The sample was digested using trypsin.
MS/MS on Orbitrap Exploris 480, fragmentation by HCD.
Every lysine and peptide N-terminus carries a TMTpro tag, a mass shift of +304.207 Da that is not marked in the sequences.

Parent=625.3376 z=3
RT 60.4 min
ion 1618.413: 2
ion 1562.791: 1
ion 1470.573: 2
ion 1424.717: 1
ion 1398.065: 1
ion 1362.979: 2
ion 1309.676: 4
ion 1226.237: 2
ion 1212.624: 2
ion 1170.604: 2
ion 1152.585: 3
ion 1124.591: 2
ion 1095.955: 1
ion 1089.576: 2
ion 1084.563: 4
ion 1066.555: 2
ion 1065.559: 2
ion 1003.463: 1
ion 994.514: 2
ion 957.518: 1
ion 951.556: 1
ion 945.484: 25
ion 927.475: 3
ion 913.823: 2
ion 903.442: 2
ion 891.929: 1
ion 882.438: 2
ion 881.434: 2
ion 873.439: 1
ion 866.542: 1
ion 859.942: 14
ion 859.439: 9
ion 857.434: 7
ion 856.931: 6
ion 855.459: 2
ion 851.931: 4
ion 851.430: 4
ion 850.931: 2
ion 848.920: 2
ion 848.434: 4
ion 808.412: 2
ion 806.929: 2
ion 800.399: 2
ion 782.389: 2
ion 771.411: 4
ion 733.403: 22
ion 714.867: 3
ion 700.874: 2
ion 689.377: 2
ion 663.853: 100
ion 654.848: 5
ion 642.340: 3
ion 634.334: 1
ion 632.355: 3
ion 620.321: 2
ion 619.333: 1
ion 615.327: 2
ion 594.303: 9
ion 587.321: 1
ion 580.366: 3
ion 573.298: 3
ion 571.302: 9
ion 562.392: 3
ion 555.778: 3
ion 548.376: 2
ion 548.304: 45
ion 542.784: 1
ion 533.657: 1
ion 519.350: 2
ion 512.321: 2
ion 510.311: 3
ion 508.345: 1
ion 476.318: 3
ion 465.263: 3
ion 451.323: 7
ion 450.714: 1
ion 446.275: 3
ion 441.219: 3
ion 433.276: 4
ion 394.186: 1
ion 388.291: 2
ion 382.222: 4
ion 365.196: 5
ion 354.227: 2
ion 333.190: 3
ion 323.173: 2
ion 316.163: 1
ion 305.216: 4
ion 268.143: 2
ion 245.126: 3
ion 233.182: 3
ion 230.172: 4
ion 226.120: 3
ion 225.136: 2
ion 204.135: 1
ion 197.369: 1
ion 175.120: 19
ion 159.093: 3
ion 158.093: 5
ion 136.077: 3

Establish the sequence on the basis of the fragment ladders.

The precursor ion at m/z 625.3376 carries charge 3+, so its neutral mass is 1872.991 Da.

y ions: C-terminus first, starting mass water plus a proton (19.018):
y1 175.120: +156.102 = R
y3 333.190: +158.070 = a mass that would fit A + S, or G + T
y4 446.275: +113.085 = L/I
y5 632.355: +186.080 = W
y6 733.403: +101.048 = T
y7 848.434: +115.031 = D
y8 945.484: +97.050 = P
From the final y ion to the whole peptide (MH+): 928.51 = an unresolved gap

b-ion ladder, read starting at the N-terminus, from a single proton (1.007):
b1 433.276: +432.269 = Q with the terminal +304.21
b2 548.304: +115.028 = D

From b 548.304, y 945.484 and the neutral mass: 381.22 = an unresolved gap

Result: QD[gap 381.22]PDTWL[gap 158.070]R, incomplete where a mass is shown. I and L are not distinguished.

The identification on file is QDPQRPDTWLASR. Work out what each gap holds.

PQR accounts for the 381.22 gap (calc. 381.212).
AS accounts for the 158.070 gap (calc. 158.069).
Peptide mass: 1872.977 Da (calculated).

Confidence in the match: secure
Peak assignments: [(158.093, "y1-NH3"), (159.093, "Imm-W"), (175.120, "y1"), (226.120, "PQ internal"), (245.126, "y2-NH3"), (305.216, "intact tag"), (316.163, "y3-NH3"), (333.190, "y3"), (382.222, "PQR internal"), (433.276, "b1"), (446.275, "y4"), (465.263, "b5^2+"), (542.784, "y9-NH3^2+"), (548.304, "b2"), (571.302, "b7^2+"), (594.303, "PQRPD internal"), (615.327, "y10^2+"), (619.333, "p-H2O^3+"), (632.355, "y5"), (654.848, "y11-H2O^2+"), (663.853, "y11^2+"), (714.867, "b9^2+"), (733.403, "y6"), (771.411, "b10^2+"), (806.929, "b11^2+"), (848.434, "y7"), (927.475, "y8-H2O"), (945.484, "y8"), (1084.563, "y9-NH3"), (1212.624, "y10-NH3"), (1309.676, "y11-NH3")]